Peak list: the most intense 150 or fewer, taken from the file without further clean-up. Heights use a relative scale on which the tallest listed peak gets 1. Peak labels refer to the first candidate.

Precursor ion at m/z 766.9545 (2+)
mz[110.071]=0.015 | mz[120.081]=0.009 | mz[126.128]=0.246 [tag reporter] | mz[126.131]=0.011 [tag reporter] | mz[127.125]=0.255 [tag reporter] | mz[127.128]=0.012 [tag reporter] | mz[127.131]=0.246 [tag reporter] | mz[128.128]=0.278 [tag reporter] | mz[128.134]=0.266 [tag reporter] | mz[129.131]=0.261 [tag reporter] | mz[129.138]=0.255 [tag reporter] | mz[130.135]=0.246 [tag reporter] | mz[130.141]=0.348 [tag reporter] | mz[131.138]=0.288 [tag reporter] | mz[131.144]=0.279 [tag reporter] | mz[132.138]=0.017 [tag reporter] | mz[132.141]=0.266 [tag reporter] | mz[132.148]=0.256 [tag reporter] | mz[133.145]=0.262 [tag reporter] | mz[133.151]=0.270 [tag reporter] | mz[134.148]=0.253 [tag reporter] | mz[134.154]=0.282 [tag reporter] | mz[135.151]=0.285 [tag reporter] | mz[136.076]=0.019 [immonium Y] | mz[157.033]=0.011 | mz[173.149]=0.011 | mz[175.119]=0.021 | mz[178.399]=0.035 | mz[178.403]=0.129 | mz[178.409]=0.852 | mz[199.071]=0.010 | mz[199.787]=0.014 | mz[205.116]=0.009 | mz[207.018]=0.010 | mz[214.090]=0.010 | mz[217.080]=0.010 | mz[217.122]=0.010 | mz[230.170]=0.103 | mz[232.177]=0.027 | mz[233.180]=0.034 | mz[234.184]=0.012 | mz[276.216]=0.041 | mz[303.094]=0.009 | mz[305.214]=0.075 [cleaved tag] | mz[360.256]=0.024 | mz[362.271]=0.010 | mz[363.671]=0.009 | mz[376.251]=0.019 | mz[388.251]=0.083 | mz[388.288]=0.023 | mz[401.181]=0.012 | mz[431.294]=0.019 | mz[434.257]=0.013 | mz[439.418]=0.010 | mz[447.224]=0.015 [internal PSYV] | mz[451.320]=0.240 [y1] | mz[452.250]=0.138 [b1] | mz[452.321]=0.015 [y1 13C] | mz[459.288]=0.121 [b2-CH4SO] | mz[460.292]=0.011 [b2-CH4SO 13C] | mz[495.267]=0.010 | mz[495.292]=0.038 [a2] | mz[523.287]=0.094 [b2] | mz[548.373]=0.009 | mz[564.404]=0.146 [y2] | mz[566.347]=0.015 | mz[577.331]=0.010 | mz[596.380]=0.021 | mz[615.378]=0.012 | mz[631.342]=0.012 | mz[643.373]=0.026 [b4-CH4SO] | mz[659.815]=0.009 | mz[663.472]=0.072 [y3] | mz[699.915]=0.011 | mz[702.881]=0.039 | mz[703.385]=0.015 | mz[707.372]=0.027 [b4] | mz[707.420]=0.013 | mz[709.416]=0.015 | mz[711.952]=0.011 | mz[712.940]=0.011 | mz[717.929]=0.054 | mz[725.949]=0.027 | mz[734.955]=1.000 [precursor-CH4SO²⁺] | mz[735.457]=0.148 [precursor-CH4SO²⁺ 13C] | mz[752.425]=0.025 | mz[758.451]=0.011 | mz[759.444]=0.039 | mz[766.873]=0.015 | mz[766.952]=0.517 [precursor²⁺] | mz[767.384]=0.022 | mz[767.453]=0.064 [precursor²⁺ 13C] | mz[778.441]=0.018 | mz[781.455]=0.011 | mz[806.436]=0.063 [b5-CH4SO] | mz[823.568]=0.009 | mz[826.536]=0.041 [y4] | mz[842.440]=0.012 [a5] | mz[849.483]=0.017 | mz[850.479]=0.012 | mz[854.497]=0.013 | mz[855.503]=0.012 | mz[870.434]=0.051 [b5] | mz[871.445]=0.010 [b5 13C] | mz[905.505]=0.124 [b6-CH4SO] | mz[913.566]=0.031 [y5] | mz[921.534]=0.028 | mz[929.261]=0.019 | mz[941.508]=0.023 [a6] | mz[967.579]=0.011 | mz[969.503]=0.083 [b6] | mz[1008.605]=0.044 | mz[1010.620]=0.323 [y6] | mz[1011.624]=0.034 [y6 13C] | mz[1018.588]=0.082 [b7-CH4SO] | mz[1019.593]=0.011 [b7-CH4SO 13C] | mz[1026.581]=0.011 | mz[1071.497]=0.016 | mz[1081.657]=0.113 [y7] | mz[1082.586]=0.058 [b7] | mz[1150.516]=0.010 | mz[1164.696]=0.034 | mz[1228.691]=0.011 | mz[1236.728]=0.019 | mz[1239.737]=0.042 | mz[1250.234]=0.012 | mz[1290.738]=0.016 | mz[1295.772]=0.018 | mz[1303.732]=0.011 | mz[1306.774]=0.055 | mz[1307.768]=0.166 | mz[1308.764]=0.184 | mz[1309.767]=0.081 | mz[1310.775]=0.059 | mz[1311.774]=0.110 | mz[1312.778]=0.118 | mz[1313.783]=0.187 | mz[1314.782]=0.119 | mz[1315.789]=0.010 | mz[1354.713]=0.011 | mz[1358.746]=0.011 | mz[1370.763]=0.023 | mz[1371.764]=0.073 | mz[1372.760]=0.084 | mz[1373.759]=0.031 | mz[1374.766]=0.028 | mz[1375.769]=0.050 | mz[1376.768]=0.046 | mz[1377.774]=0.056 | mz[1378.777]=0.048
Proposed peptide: [TMTpro]-M[Oxidation]APSYVLK[TMTpro]
Chance of being right: 99%
Alternatives: n/a
Mods: a TMTpro tag on the N-terminus, oxidation on M1 and a TMTpro tag on K8
Theoretical neutral mass: 1531.8929 Da
Precursor error: +1.0 ppm
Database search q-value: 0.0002
Protein match: Ubiquitin carboxyl-terminal hydrolase 20 (USP20, Q9Y2K6)
Residues: 417-424
Measured neutral mass: 1531.894 Da
Residues the ladder does not order: none

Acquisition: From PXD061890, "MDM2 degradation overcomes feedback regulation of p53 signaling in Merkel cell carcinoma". Taxon: Homo sapiens. Protease: trypsin. Instrument: Orbitrap Fusion Lumos (fragmentation by HCD).